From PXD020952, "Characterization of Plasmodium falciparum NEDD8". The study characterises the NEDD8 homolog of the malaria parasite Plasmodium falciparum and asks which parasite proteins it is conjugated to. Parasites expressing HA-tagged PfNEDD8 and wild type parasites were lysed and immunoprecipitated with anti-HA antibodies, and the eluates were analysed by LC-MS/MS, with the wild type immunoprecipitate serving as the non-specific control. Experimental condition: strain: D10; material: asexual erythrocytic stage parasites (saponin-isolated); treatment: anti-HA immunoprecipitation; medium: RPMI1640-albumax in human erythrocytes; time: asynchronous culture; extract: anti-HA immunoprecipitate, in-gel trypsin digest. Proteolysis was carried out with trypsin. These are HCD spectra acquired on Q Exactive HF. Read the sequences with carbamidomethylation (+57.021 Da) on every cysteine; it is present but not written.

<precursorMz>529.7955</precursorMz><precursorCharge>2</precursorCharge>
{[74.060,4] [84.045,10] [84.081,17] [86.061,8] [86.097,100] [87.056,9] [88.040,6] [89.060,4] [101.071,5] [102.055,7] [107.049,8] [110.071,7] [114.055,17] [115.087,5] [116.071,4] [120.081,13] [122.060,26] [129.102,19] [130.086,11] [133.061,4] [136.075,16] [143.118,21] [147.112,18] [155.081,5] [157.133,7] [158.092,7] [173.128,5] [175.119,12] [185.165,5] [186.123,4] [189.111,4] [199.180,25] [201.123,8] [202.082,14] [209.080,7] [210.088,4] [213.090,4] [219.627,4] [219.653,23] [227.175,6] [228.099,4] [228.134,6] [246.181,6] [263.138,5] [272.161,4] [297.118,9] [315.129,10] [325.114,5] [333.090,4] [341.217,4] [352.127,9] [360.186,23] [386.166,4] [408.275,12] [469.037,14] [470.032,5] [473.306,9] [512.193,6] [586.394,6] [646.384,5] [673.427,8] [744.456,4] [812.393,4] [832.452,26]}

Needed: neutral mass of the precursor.
1057.576 Da; that is (m/z − 1.00728) times 2.

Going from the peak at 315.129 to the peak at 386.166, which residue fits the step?
Gap: 71.037 | Match: alanine (A) | Residue mass: 71.037

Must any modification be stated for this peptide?
Yes. To be listed: acetylation on the N-terminus.

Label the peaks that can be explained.
147.112 is y1, 246.181 is y2, 473.306 is y4, 586.394 is y5, 673.427 is y6, 744.456 is y7, 114.055 is b1, 315.129 is b3, 386.166 is b4, 129.102 is y1-H2O, 130.086 is y1-NH3, 297.118 is b3-H2O, 86.061 is a1, 272.161 is internal-ASL, 341.217 is internal-LLN, 84.081 is K-NH3 immonium, 86.097 is L/I immonium, 87.056 is N immonium

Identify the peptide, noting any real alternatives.
#1 [Acetyl]-ASNASLLNVK 0.99

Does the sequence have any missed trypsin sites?
It has none.

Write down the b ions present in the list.
b1, b3 and b4.

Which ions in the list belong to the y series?
y1, y2, y4, y5, y6 and y7.